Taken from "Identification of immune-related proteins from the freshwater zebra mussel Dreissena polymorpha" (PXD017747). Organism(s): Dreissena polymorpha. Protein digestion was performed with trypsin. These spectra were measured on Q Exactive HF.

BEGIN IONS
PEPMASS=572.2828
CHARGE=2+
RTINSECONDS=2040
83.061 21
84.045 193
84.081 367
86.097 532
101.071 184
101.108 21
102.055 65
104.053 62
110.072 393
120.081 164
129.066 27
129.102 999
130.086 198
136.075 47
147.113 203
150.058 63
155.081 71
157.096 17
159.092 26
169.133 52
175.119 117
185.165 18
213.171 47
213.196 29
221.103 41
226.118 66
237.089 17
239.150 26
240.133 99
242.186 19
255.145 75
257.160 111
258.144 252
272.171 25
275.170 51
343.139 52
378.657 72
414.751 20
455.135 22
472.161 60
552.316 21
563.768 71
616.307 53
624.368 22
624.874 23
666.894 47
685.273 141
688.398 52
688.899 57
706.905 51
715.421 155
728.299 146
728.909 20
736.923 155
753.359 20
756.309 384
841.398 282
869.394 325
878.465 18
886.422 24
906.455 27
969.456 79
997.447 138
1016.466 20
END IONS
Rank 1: C[Pyro-carbamidomethyl]GDRVNALQK
Match confidence: more likely than not
Labelled peaks:
- 84.045: Q-NH3 immonium
- 84.081: K-NH3 immonium
- 86.097: L/I immonium
- 101.071: Q immonium
- 101.108: K immonium
- 129.102: y1-H2O
- 130.086: y1-NH3
- 147.113: y1
- 257.160: y2-H2O
- 258.144: y2-NH3
- 275.170: y2
- 343.139: b6^2
- 378.657: b7^2
- 414.751: y7^2
- 455.135: b4-NH3
- 472.161: b4
- 563.768: prec-NH3^2
- 685.273: b6
- 756.309: b7
- 841.398: a8
- 869.394: b8
- 969.456: a9
- 997.447: b9